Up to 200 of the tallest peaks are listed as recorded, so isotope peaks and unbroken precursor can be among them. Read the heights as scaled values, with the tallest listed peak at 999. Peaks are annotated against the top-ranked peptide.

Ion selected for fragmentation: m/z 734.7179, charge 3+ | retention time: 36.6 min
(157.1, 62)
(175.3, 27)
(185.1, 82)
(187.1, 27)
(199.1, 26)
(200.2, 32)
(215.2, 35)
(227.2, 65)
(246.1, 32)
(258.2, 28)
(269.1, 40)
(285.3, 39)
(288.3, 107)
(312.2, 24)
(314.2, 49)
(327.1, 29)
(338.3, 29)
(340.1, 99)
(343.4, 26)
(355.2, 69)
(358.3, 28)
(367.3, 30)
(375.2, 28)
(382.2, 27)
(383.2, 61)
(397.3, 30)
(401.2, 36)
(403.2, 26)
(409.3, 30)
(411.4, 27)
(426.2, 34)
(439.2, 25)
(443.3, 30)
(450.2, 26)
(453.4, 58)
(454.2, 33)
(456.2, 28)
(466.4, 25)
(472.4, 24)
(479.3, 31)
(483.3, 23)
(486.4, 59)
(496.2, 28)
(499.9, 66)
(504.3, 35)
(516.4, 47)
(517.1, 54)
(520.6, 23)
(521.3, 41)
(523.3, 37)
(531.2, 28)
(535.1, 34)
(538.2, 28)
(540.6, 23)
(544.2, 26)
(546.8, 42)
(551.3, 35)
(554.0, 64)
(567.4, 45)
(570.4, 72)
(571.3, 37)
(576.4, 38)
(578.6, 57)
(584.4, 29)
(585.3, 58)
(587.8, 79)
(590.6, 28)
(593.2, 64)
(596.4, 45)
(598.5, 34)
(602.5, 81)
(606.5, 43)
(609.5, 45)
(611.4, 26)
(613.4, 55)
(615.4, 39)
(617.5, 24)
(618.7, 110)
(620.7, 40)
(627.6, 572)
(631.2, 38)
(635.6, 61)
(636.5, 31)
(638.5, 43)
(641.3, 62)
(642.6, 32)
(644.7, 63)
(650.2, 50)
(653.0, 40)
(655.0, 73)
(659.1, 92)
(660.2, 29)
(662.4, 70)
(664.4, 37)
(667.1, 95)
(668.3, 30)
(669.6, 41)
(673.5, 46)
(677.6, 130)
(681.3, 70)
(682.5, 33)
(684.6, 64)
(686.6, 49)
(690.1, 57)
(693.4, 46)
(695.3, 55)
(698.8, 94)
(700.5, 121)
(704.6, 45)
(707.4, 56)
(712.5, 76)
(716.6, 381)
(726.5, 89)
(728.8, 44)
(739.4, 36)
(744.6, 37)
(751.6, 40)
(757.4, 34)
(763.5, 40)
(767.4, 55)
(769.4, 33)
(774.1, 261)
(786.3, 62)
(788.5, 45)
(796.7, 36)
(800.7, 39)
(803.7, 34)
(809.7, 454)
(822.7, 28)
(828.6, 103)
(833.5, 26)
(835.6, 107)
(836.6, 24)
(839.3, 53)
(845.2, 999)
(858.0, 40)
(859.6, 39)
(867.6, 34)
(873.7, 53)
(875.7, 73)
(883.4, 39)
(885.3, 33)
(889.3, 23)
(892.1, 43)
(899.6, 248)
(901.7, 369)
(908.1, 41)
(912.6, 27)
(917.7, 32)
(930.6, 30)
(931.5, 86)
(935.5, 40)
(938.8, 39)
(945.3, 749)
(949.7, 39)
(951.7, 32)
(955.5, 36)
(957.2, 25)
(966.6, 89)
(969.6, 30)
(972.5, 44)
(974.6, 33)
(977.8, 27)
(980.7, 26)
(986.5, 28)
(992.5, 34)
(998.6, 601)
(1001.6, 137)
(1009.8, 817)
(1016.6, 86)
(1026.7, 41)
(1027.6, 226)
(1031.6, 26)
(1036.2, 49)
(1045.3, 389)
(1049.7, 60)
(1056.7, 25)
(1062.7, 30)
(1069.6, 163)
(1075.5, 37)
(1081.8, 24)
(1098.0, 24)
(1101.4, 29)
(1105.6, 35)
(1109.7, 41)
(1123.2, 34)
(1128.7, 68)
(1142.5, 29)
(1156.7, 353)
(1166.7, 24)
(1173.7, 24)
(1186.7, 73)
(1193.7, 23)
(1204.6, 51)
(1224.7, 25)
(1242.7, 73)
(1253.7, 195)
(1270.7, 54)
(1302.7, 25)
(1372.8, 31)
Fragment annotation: 246.1: y2; 375.2: y3; 504.3: y4; 602.5: y10^2; 667.1: y11^2; 716.6: y12^2; 774.1: y13^2; 809.7: y14^2; 845.2: y15^2; 901.7: y16^2; 945.3: y17^2; 1009.8: y18^2; 1045.3: y19^2; 185.1: b2; 314.2: b3; 401.2: b4; 1302.7: b12; 700.5: b13^2
Potential peptides: {"LAESLAADVERFPTVVEEAR": "99%"}
Modifications: none; Precursor error: -0.4 ppm; Bonds covered: 15 of 19; Residues whose order the peaks leave open: R11-F12, T14-V16, A19-R20

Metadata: The sample: run type: fraction series; organism: Candidatus Nanohaloarchaeum antarcticus with Halorubrum lacusprofundi (enrichment co-culture); material: cells (whole cell protein extract); extract: SDS-PAGE gel slice, in-gel trypsin digest; fraction: gel slice 95-175 kDa. Protein digestion was performed with trypsin. Acquisition was done on Orbitrap Fusion Lumos. Fragments were measured at unit resolution, so match them within 0.5 m/z.